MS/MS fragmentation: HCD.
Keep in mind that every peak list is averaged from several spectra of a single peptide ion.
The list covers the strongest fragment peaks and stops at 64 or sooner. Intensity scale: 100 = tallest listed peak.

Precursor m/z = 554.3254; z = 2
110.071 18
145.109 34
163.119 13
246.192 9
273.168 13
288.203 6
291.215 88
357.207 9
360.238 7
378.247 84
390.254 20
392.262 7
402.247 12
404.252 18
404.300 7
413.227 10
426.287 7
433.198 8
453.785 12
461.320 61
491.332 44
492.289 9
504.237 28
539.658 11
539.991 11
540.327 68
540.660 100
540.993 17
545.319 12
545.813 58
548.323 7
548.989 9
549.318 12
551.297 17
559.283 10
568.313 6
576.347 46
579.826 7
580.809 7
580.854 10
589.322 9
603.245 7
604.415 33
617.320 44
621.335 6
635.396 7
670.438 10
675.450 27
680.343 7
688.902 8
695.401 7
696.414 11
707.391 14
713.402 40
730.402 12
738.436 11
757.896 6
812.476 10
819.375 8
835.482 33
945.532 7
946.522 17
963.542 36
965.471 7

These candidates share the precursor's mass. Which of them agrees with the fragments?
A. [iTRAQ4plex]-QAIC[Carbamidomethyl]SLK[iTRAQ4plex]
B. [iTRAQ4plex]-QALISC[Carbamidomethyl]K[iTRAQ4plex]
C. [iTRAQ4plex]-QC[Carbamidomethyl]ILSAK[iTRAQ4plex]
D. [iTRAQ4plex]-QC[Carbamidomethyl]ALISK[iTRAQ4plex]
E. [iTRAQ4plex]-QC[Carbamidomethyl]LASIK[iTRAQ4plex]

[iTRAQ4plex]-QC[Carbamidomethyl]ALISK[iTRAQ4plex], candidate D.

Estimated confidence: 0.99
Fragment annotation:
145.109 → intact tag
273.168 → b1
291.215 → y1
360.238 → y2-H2O
378.247 → y2
433.198 → b2
491.332 → y3
504.237 → b3
545.319 → prec-H2O²⁺
545.813 → prec-NH3²⁺
589.322 → a4
604.415 → y4
617.320 → b4
675.450 → y5
730.402 → b5
835.482 → y6